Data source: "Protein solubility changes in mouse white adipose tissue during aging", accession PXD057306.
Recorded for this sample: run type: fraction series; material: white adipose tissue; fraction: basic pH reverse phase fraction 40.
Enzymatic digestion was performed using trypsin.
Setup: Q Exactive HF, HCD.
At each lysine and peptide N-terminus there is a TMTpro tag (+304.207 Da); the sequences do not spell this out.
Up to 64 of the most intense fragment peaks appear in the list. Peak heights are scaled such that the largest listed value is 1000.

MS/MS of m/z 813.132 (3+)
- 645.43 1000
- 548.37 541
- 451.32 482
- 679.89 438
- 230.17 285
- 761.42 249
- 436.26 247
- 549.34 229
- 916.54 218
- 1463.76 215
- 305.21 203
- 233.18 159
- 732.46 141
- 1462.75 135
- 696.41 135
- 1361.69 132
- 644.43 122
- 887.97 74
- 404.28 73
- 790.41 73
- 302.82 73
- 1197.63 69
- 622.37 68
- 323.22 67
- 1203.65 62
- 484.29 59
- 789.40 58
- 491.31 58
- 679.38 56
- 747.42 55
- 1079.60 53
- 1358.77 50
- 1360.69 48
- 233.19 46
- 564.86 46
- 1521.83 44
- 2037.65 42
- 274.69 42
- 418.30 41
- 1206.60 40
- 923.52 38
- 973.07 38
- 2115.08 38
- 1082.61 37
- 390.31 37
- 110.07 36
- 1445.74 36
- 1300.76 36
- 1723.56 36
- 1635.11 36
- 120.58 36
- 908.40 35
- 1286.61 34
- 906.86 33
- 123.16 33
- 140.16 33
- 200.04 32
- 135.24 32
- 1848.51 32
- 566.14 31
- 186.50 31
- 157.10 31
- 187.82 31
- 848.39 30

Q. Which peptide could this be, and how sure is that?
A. MLFKDDYPSSPPK, secure, 99%

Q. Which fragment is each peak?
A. y2^2 = 274.69; whole tag = 305.21; y3^2 = 323.22; b1 = 436.26; y1 = 451.32; y2 = 548.37; b2 = 549.34; b4^2 = 564.86; b5^2 = 622.37; y3 = 645.43; b6^2 = 679.89; b3 = 696.41; y4 = 732.46; b7^2 = 761.42; b10-H2O^2 = 887.97; y6 = 916.54; y7 = 1079.60; b6 = 1358.77; b7 = 1521.83